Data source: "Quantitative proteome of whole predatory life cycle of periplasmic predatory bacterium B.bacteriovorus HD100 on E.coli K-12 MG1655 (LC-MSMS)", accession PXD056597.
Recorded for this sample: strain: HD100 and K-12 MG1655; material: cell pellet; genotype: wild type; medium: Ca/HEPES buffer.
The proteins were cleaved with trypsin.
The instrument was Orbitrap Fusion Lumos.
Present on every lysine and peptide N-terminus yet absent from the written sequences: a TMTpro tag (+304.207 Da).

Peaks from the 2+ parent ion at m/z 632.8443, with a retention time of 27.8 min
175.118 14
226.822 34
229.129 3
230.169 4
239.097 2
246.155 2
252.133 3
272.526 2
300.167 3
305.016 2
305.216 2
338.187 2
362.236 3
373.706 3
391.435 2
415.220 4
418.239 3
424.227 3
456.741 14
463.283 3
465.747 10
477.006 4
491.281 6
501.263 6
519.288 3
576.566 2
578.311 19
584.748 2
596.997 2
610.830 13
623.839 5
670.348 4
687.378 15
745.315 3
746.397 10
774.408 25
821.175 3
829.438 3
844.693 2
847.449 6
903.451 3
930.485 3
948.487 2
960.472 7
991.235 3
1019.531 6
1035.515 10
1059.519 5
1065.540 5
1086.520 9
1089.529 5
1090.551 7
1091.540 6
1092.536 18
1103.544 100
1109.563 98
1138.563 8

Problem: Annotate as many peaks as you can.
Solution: 175.118: y1 | 246.155: y2 | 418.239: y4 | 519.288: y5 | 687.378: y7 | 774.408: y8 | 903.451: y9 | 362.236: b1 | 491.281: b2 | 578.311: b3 | 746.397: b5 | 847.449: b6 | 948.487: b7 | 1019.531: b8 | 229.129: y2-NH3 | 300.167: y3-NH3 | 670.348: y7-NH3 | 829.438: b6-H2O | 930.485: b7-H2O | 463.283: a2 | 623.839: precursor-H2O++ | 305.216: intact tag

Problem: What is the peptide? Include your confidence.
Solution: GESPATTAAR
Match confidence: 99%

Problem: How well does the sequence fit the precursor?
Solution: Since the calculated m/z is 632.8445, the error works out to -0.3 ppm.

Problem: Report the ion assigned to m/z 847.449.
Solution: The peak at m/z 847.449 is the ion b6, which here means the first 6 residues (GESPAT), charge 1+.

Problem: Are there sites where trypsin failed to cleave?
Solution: None present.

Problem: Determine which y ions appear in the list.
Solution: y1, y2, y4, y5, y7, y8 and y9.